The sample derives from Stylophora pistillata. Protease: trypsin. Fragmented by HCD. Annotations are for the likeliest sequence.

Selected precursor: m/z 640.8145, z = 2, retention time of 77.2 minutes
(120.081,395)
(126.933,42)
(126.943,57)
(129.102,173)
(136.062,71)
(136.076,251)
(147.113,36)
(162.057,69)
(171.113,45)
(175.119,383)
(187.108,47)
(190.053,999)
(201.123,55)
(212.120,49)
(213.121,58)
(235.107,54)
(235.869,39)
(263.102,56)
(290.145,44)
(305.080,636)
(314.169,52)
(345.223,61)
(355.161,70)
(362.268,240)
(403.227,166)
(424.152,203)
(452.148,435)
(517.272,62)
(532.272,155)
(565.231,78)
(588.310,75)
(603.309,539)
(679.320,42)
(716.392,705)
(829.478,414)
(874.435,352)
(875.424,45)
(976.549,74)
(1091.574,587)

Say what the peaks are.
{"y1": 175.12, "y2": 290.15, "y3": 403.23, "y4": 532.27, "y5": 603.31, "y6": 716.39, "y7": 829.48, "y8": 976.55, "y9": 1091.57, "b1": 190.05, "b2": 305.08, "b3": 452.15, "b4": 565.23, "a1": 162.06, "a3": 424.15, "int. DF-CO": 235.11, "int. DF": 263.10, "int. LAE": 314.17, "immonium F": 120.08}

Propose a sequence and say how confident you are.
[Acetyl]-M[Oxidation]DFLLAEIDR
Match probability: 0.99